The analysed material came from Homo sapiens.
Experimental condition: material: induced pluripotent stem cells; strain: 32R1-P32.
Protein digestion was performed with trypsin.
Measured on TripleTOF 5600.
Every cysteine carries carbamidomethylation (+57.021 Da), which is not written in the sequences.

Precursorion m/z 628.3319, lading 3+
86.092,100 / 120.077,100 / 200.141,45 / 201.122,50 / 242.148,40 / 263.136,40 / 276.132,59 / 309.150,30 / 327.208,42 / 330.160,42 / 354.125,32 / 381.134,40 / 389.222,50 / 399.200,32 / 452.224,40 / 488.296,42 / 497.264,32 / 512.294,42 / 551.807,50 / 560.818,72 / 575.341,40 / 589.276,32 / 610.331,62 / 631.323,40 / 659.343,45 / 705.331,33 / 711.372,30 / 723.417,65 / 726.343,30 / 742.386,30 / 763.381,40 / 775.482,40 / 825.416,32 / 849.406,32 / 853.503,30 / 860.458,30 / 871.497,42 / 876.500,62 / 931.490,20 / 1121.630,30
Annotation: y9++ 512.294, y10-H2O++ 551.807, y10++ 560.818, y5+ 575.341, b7+ 763.381, y8+ 876.500
Proposed sequence: GSVLQFMPFTTVSELVK (fairly high)
Precursor mass error: -9.1 ppm | Share of listed intensity explained: 18% | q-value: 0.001 | Protein match: Mediator of RNA polymerase II transcription subunit 24 (MED24, O75448) | Position in protein: 941-957 | Observed mass: 1881.974 Da | Order not fixed by the main ion series: G1-M7, T10-V12, S13-K17